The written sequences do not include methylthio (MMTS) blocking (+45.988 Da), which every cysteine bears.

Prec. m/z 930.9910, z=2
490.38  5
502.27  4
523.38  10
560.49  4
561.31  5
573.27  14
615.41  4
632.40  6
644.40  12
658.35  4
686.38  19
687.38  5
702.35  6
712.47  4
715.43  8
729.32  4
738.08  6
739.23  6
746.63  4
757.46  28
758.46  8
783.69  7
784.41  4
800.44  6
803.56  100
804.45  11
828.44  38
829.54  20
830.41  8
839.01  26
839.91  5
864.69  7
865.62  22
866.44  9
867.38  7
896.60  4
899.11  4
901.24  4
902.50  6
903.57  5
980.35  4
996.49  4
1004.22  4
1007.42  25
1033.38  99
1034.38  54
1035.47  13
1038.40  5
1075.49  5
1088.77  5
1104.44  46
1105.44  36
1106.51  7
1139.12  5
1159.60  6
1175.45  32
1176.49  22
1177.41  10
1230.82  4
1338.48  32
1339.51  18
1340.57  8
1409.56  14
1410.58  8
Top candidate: LAAPVAYAAPAYAAHGAYI - 99%
PTMs: none
Molecular formula: C89H129N21O23
Mass error: +5.6 ppm
Intensity explained: 72%
Backbone bonds with an ion: 9 of 18
Precursor neutral mass: 1859.967 Da
Peptide ends: one end was not made by the enzyme
Assigned peaks: y(7) at 702.35, y(10) at 1033.38, y(11) at 1104.44, y(12) at 1175.45, y(13) at 1338.48, y(14) at 1409.56, y(16)²⁺ at 803.56, y(17)²⁺ at 839.01, b(6) at 523.38, b(7) at 686.38, b(8) at 757.46, b(9) at 828.44, b(11) at 996.49, b(12) at 1159.60, a(7) at 658.35, a(8) at 729.32, a(9) at 800.44, b(18)²⁺ or y(8) at 865.62, b(7) iso1 at 687.38, b(8) iso1 at 758.46, b(9) iso1 at 829.54, y(10) iso1 at 1034.38, y(11) iso1 at 1105.44, y(12) iso1 at 1176.49, y(13) iso1 at 1339.51, y(14) iso1 at 1410.58

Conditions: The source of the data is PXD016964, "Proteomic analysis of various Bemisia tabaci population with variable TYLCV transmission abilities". Material from Bemisia tabaci was analysed. Conditions of this sample: material: whole adult insects; medium: cotton seedlings. The peptides come from proteins digested with trypsin. Instrument: LTQ Orbitrap Velos. Fragment m/z values are accurate only to about 0.5.